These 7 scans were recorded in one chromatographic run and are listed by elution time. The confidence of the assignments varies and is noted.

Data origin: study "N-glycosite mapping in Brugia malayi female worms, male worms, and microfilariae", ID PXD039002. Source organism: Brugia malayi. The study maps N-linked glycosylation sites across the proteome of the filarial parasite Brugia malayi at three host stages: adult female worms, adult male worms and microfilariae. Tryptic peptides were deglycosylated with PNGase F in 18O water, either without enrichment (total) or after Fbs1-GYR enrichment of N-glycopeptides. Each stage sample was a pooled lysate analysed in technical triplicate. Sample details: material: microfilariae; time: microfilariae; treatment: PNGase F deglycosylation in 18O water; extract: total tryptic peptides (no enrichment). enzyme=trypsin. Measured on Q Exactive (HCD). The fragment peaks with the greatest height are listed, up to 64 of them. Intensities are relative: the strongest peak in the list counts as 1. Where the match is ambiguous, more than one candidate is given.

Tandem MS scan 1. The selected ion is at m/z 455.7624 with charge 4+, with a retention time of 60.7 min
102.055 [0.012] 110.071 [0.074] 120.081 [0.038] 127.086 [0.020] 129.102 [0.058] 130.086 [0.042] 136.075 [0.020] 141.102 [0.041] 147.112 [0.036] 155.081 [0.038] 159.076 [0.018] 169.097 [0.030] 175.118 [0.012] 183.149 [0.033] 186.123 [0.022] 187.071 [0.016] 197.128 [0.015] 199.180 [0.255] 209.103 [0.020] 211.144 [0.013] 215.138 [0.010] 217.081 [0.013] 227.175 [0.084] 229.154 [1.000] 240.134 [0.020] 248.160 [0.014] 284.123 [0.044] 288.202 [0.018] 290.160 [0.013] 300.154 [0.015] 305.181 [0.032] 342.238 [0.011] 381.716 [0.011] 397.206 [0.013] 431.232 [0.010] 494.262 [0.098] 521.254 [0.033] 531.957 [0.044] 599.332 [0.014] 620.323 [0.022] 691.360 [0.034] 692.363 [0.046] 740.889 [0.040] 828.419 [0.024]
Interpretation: LILPGELAK[+57.0215]HAVSEGTK (35%); or LLLPGELAK[+57.0215]HAVSEGTK (35%); or LILPGELAKH[+57.0215]AVSEGTK (5%); or another sequence or form (25%)
Explained peaks under the best match:
102.055 [0.012][imm(E)] 110.071 [0.074][imm(H)] 120.081 [0.038][?] 127.086 [0.020][?] 129.102 [0.058][y1-H2O] 130.086 [0.042][y1-NH3] 136.075 [0.020][?] 141.102 [0.041][?] 147.112 [0.036][y1] 155.081 [0.038][?] 159.076 [0.018][?] 169.097 [0.030][?] 175.118 [0.012][?] 183.149 [0.033][?] 186.123 [0.022][?] 187.071 [0.016][?] 197.128 [0.015][?] 199.180 [0.255][a2] 209.103 [0.020][y4-NH3++] 211.144 [0.013][?] 215.138 [0.010][?] 217.081 [0.013][?] 227.175 [0.084][b2] 229.154 [1.000][?] 240.134 [0.020][?] 248.160 [0.014][y2] 284.123 [0.044][int. PGE] 288.202 [0.018][?] 290.160 [0.013][?] 300.154 [0.015][int. GEL] 305.181 [0.032][y3] 342.238 [0.011][?] 381.716 [0.011][?] 397.206 [0.013][int. LPGE] 431.232 [0.010][?] 494.262 [0.098][y14+++] 521.254 [0.033][y5] 531.957 [0.044][y15+++] 599.332 [0.014][y11++] 620.323 [0.022][y6] 691.360 [0.034][y7] 692.363 [0.046][y13++] 740.889 [0.040][y14++] 828.419 [0.024][y8]

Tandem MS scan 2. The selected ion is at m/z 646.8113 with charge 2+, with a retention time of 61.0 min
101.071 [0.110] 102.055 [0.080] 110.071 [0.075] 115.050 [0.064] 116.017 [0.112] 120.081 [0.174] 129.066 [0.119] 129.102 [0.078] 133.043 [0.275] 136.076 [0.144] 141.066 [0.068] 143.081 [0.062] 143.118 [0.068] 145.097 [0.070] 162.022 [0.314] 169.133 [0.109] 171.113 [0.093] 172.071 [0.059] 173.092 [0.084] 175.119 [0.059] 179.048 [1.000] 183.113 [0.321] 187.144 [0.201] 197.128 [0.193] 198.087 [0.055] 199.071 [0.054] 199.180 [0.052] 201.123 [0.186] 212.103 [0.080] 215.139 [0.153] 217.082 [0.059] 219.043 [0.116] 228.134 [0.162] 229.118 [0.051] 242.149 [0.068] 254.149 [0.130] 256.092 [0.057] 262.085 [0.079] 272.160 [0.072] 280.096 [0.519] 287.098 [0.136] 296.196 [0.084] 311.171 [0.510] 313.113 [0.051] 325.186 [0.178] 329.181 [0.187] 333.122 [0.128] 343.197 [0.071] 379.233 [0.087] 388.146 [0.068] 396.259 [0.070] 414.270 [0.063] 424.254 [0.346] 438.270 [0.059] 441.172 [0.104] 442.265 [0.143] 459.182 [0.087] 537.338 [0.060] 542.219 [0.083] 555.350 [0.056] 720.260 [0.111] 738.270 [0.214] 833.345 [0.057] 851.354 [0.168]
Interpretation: GAVTIIGGGDTATC[+57.0215] (99%)
Explained peaks:
101.071 [0.110][a2] 102.055 [0.080][?] 110.071 [0.075][?] 115.050 [0.064][int. GG] 116.017 [0.112][?] 120.081 [0.174][?] 129.066 [0.119][b2] 129.102 [0.078][?] 133.043 [0.275][imm(C(cam))] 136.076 [0.144][?] 141.066 [0.068][?] 143.081 [0.062][?] 143.118 [0.068][int. AV-CO] 145.097 [0.070][int. TA-CO] 162.022 [0.314][?] 169.133 [0.109][?] 171.113 [0.093][int. AV] 172.071 [0.059][int. GGG] 173.092 [0.084][int. TA] 175.119 [0.059][?] 179.048 [1.000][y1] 183.113 [0.321][int. VT-H2O] 187.144 [0.201][int. TI-CO] 197.128 [0.193][int. TI-H2O] 198.087 [0.055][?] 199.071 [0.054][int. DT-H2O] 199.180 [0.052][?] 201.123 [0.186][int. VT] 212.103 [0.080][?] 215.139 [0.153][int. TI] 217.082 [0.059][int. DT] 219.043 [0.116][?] 228.134 [0.162][b3] 229.118 [0.051][?] 242.149 [0.068][?] 254.149 [0.130][int. AVT-H2O] 256.092 [0.057][?] 262.085 [0.079][y2-H2O] 272.160 [0.072][int. AVT] 280.096 [0.519][y2] 287.098 [0.136][int. GGGD] 296.196 [0.084][?] 311.171 [0.510][b4-H2O] 313.113 [0.051][?] 325.186 [0.178][?] 329.181 [0.187][b4] 333.122 [0.128][y3-H2O] 343.197 [0.071][?] 379.233 [0.087][?] 388.146 [0.068][?] 396.259 [0.070][?] 414.270 [0.063][a5] 424.254 [0.346][b5-H2O] 438.270 [0.059][?] 441.172 [0.104][?] 442.265 [0.143][b5] 459.182 [0.087][?] 537.338 [0.060][b6-H2O] 542.219 [0.083][?] 555.350 [0.056][b6] 720.260 [0.111][y8-H2O] 738.270 [0.214][y8] 833.345 [0.057][y9-H2O] 851.354 [0.168][y9]

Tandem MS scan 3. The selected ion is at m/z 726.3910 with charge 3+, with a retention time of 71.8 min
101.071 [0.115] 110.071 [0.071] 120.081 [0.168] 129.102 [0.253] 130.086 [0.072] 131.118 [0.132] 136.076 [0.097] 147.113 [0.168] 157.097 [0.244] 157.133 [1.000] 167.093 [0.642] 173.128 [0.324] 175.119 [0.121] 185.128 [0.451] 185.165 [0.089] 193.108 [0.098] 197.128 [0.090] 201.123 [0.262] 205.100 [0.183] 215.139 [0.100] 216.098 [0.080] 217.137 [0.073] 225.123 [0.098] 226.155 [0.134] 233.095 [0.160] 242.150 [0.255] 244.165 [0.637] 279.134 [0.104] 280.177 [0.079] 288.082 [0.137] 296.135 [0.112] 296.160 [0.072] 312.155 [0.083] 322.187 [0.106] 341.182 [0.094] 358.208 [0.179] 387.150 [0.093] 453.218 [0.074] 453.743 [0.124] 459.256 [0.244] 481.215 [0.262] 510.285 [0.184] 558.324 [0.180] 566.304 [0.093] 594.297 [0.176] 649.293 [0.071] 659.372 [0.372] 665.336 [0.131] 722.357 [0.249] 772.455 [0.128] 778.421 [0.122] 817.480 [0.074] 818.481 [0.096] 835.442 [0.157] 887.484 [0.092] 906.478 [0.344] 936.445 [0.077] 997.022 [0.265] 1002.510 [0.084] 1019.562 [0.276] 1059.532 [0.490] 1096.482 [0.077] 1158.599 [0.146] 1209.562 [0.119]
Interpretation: ALANTH[+57.0215]IQIVGDDLTVTNPK (70%); or another sequence or form (30%)
Explained peaks:
101.071 [0.115][imm(Q)] 110.071 [0.071][imm(H)] 120.081 [0.168][?] 129.102 [0.253][y1-H2O] 130.086 [0.072][y1-NH3] 131.118 [0.132][?] 136.076 [0.097][?] 147.113 [0.168][y1] 157.097 [0.244][int. VG] 157.133 [1.000][a2] 167.093 [0.642][?] 173.128 [0.324][int. TV-CO] 175.119 [0.121][?] 185.128 [0.451][b2] 185.165 [0.089][?] 193.108 [0.098][?] 197.128 [0.090][int. LT-H2O] 201.123 [0.262][int. TV] 205.100 [0.183][?] 215.139 [0.100][int. LT] 216.098 [0.080][int. NT] 217.137 [0.073][?] 225.123 [0.098][?] 226.155 [0.134][y2-H2O] 233.095 [0.160][?] 242.150 [0.255][int. IQ] 244.165 [0.637][y2] 279.134 [0.104][?] 280.177 [0.079][?] 288.082 [0.137][int. GDD] 296.135 [0.112][int. TH[+57.0215]] 296.160 [0.072][?] 312.155 [0.083][?] 322.187 [0.106][?] 341.182 [0.094][y3-NH3] 358.208 [0.179][y3] 387.150 [0.093][int. VGDD] 453.218 [0.074][?] 453.743 [0.124][b8++] 459.256 [0.244][y4] 481.215 [0.262][int. ANTH[+57.0215]] 510.285 [0.184][b9++] 558.324 [0.180][y5] 566.304 [0.093][?] 594.297 [0.176][?] 649.293 [0.071][?] 659.372 [0.372][y6] 665.336 [0.131][b6] 722.357 [0.249][?] 772.455 [0.128][y7] 778.421 [0.122][b7] 817.480 [0.074][?] 818.481 [0.096][?] 835.442 [0.157][?] 887.484 [0.092][y8] 906.478 [0.344][b8] 936.445 [0.077][?] 997.022 [0.265][y18++] 1002.510 [0.084][y9] 1019.562 [0.276][b9] 1059.532 [0.490][y10] 1096.482 [0.077][?] 1158.599 [0.146][y11] 1209.562 [0.119][?]

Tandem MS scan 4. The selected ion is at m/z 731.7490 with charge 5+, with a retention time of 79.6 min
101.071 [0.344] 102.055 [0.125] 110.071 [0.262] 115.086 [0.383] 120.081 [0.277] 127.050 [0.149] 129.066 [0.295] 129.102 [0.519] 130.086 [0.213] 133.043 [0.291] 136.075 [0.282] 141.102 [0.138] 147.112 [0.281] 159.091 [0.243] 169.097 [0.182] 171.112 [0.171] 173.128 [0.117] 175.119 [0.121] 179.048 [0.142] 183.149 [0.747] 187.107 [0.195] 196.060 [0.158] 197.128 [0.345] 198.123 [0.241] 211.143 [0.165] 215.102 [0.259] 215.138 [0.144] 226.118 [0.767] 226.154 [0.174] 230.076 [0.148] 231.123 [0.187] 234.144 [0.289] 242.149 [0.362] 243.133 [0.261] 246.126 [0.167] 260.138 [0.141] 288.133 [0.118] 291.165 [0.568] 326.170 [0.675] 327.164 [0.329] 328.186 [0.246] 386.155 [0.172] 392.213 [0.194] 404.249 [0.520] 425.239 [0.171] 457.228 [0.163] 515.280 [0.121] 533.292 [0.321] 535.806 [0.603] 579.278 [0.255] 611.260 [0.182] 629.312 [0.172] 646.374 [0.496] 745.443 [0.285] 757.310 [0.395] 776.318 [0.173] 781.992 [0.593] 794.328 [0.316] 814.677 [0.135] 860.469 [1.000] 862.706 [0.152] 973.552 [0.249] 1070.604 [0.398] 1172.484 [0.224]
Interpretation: GALPQTWEDPKHEHPATGAC[+57.0215]GDNDPIDVIEIGSK (90%)
Explained peaks:
101.071 [0.344][a2] 102.055 [0.125][imm(E)] 110.071 [0.262][imm(H)] 115.086 [0.383][?] 120.081 [0.277][?] 127.050 [0.149][?] 129.066 [0.295][b2] 129.102 [0.519][y1-H2O] 130.086 [0.213][y1-NH3] 133.043 [0.291][imm(C(cam))] 136.075 [0.282][?] 141.102 [0.138][?] 147.112 [0.281][y1] 159.091 [0.243][imm(W)] 169.097 [0.182][?] 171.112 [0.171][?] 173.128 [0.117][?] 175.119 [0.121][?] 179.048 [0.142][?] 183.149 [0.747][?] 187.107 [0.195][?] 196.060 [0.158][?] 197.128 [0.345][?] 198.123 [0.241][?] 211.143 [0.165][?] 215.102 [0.259][?] 215.138 [0.144][?] 226.118 [0.767][?] 226.154 [0.174][?] 230.076 [0.148][?] 231.123 [0.187][?] 234.144 [0.289][y2] 242.149 [0.362][b3] 243.133 [0.261][?] 246.126 [0.167][?] 260.138 [0.141][?] 288.133 [0.118][?] 291.165 [0.568][y3] 326.170 [0.675][int. DPI] 327.164 [0.329][int. PQT] 328.186 [0.246][int. IDV] 386.155 [0.172][?] 392.213 [0.194][?] 404.249 [0.520][y4] 425.239 [0.171][int. PIDV] 457.228 [0.163][int. DVIE] 515.280 [0.121][y5-H2O] 533.292 [0.321][y5] 535.806 [0.603][y10++] 579.278 [0.255][?] 611.260 [0.182][?] 629.312 [0.172][int. PKHEH] 646.374 [0.496][y6] 745.443 [0.285][y7] 757.310 [0.395][int. PQTWED] 776.318 [0.173][?] 781.992 [0.593][?] 794.328 [0.316][?] 814.677 [0.135][?] 860.469 [1.000][y8] 862.706 [0.152][?] 973.552 [0.249][y9] 1070.604 [0.398][y10] 1172.484 [0.224][?]

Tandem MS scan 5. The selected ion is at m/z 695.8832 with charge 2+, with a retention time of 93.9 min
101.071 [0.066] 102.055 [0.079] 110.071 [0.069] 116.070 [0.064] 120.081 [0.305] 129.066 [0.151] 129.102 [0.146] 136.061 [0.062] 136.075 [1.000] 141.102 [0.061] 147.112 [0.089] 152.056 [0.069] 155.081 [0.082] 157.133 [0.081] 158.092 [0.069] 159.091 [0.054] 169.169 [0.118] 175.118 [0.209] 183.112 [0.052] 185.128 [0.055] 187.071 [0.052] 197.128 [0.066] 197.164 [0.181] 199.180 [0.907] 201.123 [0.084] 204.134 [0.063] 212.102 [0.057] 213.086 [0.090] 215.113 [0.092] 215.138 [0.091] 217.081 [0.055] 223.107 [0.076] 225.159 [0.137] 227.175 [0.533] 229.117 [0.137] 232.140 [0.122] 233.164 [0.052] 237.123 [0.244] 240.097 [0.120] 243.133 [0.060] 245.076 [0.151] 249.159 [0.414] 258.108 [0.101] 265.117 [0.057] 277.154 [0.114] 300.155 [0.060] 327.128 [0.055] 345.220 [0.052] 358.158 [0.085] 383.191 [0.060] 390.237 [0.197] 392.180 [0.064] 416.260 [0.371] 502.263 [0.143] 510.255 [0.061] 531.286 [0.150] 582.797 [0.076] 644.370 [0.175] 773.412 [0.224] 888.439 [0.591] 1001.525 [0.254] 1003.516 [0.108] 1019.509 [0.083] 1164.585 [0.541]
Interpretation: IIYIDEIDAIGR (99%)
Explained peaks:
101.071 [0.066][?] 102.055 [0.079][imm(E)] 110.071 [0.069][?] 116.070 [0.064][?] 120.081 [0.305][?] 129.066 [0.151][?] 129.102 [0.146][?] 136.061 [0.062][?] 136.075 [1.000][imm(Y)] 141.102 [0.061][?] 147.112 [0.089][?] 152.056 [0.069][?] 155.081 [0.082][?] 157.133 [0.081][int. AI-CO] 158.092 [0.069][y1-NH3] 159.091 [0.054][?] 169.169 [0.118][?] 175.118 [0.209][y1] 183.112 [0.052][?] 185.128 [0.055][int. AI] 187.071 [0.052][int. DA] 197.128 [0.066][?] 197.164 [0.181][?] 199.180 [0.907][a2] 201.123 [0.084][int. ID-CO] 204.134 [0.063][?] 212.102 [0.057][?] 213.086 [0.090][?] 215.113 [0.092][y2-NH3] 215.138 [0.091][int. EI-CO] 217.081 [0.055][int. DE-CO] 223.107 [0.076][?] 225.159 [0.137][?] 227.175 [0.533][b2] 229.117 [0.137][int. ID] 232.140 [0.122][y2] 233.164 [0.052][?] 237.123 [0.244][?] 240.097 [0.120][?] 243.133 [0.060][int. EI] 245.076 [0.151][int. DE] 249.159 [0.414][int. IY-CO] 258.108 [0.101][?] 265.117 [0.057][?] 277.154 [0.114][int. IY] 300.155 [0.060][int. IDA] 327.128 [0.055][?] 345.220 [0.052][y3] 358.158 [0.085][int. IDE] 383.191 [0.060][?] 390.237 [0.197][b3] 392.180 [0.064][int. YID] 416.260 [0.371][y4] 502.263 [0.143][?] 510.255 [0.061][?] 531.286 [0.150][y5] 582.797 [0.076][y10++] 644.370 [0.175][y6] 773.412 [0.224][y7] 888.439 [0.591][y8] 1001.525 [0.254][y9] 1003.516 [0.108][?] 1019.509 [0.083][?] 1164.585 [0.541][y10]

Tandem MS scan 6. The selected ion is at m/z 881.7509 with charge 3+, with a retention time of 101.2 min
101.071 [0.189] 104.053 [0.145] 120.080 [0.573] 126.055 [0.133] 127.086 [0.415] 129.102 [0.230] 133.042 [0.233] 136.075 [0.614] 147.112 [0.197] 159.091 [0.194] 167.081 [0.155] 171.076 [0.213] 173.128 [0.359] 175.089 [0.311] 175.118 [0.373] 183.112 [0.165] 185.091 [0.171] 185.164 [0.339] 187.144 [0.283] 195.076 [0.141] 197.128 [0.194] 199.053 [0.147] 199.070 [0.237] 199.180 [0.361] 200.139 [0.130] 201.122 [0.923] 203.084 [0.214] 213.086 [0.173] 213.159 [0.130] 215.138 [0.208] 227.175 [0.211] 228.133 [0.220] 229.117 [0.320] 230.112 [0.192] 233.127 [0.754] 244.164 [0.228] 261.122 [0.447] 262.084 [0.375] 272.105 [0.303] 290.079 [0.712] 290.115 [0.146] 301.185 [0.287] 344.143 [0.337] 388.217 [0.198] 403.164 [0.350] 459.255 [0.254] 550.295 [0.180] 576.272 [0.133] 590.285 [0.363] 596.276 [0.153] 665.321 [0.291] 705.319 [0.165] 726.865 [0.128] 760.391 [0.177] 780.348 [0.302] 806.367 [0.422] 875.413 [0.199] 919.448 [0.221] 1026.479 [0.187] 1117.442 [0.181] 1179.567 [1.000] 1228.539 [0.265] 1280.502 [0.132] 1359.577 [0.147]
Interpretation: C[+57.0215]ELSSTTQTDINLPYLTMDASGPK picked at isotope +1 (99%)
Explained peaks:
101.071 [0.189][imm(Q)] 104.053 [0.145][imm(M)] 120.080 [0.573][?] 126.055 [0.133][?] 127.086 [0.415][?] 129.102 [0.230][y1-H2O] 133.042 [0.233][a1] 136.075 [0.614][imm(Y)] 147.112 [0.197][y1] 159.091 [0.194][?] 167.081 [0.155][?] 171.076 [0.213][?] 173.128 [0.359][?] 175.089 [0.311][?] 175.118 [0.373][?] 183.112 [0.165][?] 185.091 [0.171][?] 185.164 [0.339][?] 187.144 [0.283][?] 195.076 [0.141][?] 197.128 [0.194][?] 199.053 [0.147][?] 199.070 [0.237][?] 199.180 [0.361][?] 200.139 [0.130][?] 201.122 [0.923][?] 203.084 [0.214][?] 213.086 [0.173][?] 213.159 [0.130][?] 215.138 [0.208][?] 227.175 [0.211][?] 228.133 [0.220][?] 229.117 [0.320][?] 230.112 [0.192][?] 233.127 [0.754][?] 244.164 [0.228][y2] 261.122 [0.447][?] 262.084 [0.375][a2] 272.105 [0.303][?] 290.079 [0.712][b2] 290.115 [0.146][?] 301.185 [0.287][y3] 344.143 [0.337][?] 388.217 [0.198][y4] 403.164 [0.350][b3] 459.255 [0.254][y5] 550.295 [0.180][?] 576.272 [0.133][?] 590.285 [0.363][y11++] 596.276 [0.153][?] 665.321 [0.291][?] 705.319 [0.165][y7] 726.865 [0.128][?] 760.391 [0.177][y14++] 780.348 [0.302][?] 806.367 [0.422][y8] 875.413 [0.199][prec-H2O+++] 919.448 [0.221][y9] 1026.479 [0.187][?] 1117.442 [0.181][?] 1179.567 [1.000][y11] 1228.539 [0.265][?] 1280.502 [0.132][?] 1359.577 [0.147][?]

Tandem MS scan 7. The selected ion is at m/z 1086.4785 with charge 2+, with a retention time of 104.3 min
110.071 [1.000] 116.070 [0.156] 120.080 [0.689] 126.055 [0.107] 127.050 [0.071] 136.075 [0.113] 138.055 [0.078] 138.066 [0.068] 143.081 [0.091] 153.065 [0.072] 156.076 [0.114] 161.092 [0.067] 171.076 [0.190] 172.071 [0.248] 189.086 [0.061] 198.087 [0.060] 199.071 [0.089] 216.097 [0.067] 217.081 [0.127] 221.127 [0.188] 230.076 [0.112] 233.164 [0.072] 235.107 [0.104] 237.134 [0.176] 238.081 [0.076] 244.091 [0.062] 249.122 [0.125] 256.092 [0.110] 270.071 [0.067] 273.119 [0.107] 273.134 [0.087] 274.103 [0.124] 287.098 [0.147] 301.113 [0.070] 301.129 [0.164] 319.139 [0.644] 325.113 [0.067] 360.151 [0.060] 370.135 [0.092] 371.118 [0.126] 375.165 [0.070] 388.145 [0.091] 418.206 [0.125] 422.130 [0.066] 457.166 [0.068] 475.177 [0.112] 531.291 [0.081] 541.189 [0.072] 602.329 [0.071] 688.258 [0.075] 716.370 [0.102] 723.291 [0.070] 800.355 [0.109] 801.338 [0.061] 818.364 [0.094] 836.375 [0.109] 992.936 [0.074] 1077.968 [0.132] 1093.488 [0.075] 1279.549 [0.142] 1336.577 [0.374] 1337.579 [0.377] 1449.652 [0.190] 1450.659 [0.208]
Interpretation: STNGDTFLGGEDFDNALVHY (99%)
Explained peaks:
110.071 [1.000][imm(H)] 116.070 [0.156][?] 120.080 [0.689][imm(F)] 126.055 [0.107][?] 127.050 [0.071][?] 136.075 [0.113][imm(Y)] 138.055 [0.078][?] 138.066 [0.068][?] 143.081 [0.091][?] 153.065 [0.072][?] 156.076 [0.114][?] 161.092 [0.067][a2] 171.076 [0.190][b2-H2O] 172.071 [0.248][int. NG] 189.086 [0.061][b2] 198.087 [0.060][int. TN-H2O] 199.071 [0.089][int. DT-H2O] 216.097 [0.067][int. TN] 217.081 [0.127][int. DT] 221.127 [0.188][int. TF-CO] 230.076 [0.112][int. DN] 233.164 [0.072][?] 235.107 [0.104][?] 237.134 [0.176][int. VH] 238.081 [0.076][?] 244.091 [0.062][int. GGE] 249.122 [0.125][int. TF] 256.092 [0.110][int. GDT-H2O] 270.071 [0.067][?] 273.119 [0.107][int. TNG] 273.134 [0.087][?] 274.103 [0.124][int. GDT] 287.098 [0.147][int. NGD] 301.113 [0.070][int. DNA] 301.129 [0.164][y2-H2O] 319.139 [0.644][y2] 325.113 [0.067][?] 360.151 [0.060][b4] 370.135 [0.092][?] 371.118 [0.126][?] 375.165 [0.070][?] 388.145 [0.091][int. TNGD] 418.206 [0.125][y3] 422.130 [0.066][?] 457.166 [0.068][b5-H2O] 475.177 [0.112][b5] 531.291 [0.081][y4] 541.189 [0.072][?] 602.329 [0.071][y5] 688.258 [0.075][?] 716.370 [0.102][y6] 723.291 [0.070][b7] 800.355 [0.109][?] 801.338 [0.061][?] 818.364 [0.094][b8-H2O] 836.375 [0.109][b8] 992.936 [0.074][?] 1077.968 [0.132][prec-NH3++] 1093.488 [0.075][y9] 1279.549 [0.142][y11] 1336.577 [0.374][y12] 1337.579 [0.377][y12 isotope] 1449.652 [0.190][y13] 1450.659 [0.208][y13 isotope]